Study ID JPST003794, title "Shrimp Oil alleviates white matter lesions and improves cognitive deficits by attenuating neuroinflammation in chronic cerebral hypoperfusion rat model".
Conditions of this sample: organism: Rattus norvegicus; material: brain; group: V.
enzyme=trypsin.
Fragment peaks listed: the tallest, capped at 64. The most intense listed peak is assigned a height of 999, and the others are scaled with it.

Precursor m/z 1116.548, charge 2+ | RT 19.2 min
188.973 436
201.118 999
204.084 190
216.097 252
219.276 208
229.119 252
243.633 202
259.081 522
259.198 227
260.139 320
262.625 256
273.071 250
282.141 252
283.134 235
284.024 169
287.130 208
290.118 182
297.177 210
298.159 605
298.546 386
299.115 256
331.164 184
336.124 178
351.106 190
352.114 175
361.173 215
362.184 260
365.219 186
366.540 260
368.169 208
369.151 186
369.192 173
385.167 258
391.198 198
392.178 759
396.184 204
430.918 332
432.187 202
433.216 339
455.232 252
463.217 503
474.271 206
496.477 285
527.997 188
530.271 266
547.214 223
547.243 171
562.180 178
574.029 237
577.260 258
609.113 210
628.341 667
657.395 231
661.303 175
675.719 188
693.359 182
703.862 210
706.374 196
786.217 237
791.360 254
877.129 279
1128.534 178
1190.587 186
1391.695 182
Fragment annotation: 361.17 y_3 +ADR, 474.27 y_4 +I, 628.34 y_6 +PG, 229.12 b_2 +DL, 392.18 b_3 +Y, 463.22 b_4 +A, 577.26 b_5 +N, 1190.59 y_12-CH4SO, 661.30 b_6-NH3, 201.12 a_2, 216.10 int GGT, 287.13 int ANT
Peptide candidates:
1. DLYANTVLSGGTTM(ox)YPGIADR at M+1 [0.55]
2. DLYANTVLSGGTTMYNGIADR [0.15]
The fragments do not clearly separate these candidates.